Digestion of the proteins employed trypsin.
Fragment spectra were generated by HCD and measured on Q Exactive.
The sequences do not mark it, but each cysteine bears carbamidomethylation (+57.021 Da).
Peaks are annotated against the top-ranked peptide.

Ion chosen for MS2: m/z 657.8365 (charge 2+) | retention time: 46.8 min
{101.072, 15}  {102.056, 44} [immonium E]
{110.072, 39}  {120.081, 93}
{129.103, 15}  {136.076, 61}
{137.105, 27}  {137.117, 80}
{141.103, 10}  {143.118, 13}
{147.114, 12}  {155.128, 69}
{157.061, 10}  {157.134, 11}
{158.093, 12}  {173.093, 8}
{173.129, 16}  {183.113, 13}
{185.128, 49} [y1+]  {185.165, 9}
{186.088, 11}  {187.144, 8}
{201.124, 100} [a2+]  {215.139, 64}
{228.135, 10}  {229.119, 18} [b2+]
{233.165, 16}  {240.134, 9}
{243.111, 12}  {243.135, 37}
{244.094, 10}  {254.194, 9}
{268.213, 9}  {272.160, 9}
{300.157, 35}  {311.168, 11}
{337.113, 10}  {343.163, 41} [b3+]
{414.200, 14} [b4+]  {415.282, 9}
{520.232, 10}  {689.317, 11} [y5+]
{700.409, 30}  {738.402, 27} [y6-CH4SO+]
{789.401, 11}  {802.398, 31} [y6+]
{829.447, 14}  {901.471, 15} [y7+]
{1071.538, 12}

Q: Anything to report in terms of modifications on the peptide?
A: Yes, this peptide carries oxidation on M9 and a heavy SILAC label on R11.

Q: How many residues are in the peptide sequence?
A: Number of residues: 11.

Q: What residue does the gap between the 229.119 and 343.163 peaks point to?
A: Difference 114.044, in line with asparagine (N) (residue mass 114.043).

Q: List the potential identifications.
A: DINAVLIDM[Oxidation]ER[Label:13C(6)15N(4)] - 99%

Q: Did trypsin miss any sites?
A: No.